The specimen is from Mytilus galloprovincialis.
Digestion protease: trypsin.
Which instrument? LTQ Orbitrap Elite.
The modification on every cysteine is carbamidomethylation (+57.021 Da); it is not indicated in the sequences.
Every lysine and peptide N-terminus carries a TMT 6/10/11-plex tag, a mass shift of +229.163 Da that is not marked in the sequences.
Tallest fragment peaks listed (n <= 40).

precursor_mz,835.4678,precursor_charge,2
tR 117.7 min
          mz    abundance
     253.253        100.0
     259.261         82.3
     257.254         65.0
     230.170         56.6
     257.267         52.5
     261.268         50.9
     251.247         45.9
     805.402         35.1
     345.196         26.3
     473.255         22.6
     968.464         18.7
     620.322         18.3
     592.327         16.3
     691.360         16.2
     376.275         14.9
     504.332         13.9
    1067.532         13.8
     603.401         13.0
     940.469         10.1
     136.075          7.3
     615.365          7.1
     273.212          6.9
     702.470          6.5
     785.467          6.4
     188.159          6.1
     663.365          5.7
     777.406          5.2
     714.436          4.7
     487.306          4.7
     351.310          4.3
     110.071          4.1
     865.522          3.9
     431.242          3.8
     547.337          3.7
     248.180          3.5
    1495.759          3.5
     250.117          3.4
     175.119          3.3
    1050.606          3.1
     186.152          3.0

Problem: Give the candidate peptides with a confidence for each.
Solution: {"DQFANYVVQK": 0.99}

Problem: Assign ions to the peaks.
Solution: tag ion at 230.170, b5 at 805.402, b1 at 345.196, b2 at 473.255, b6 at 968.464, b3 at 620.322, a3 at 592.327, b4 at 691.360, y1 at 376.275, y2 at 504.332, b7 at 1067.532, y3 at 603.401, a6 at 940.469, Imm-Y at 136.075, y4 at 702.470, a4 at 663.365, a5 at 777.406, y2-NH3 at 487.306, y7 at 1050.606

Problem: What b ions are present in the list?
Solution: b1, b2, b3, b4, b5, b6 and b7.

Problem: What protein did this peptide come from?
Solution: Pumilio RNA-binding family (MGAL_10B090163, A0A8B6G0P4), residues 583 to 592.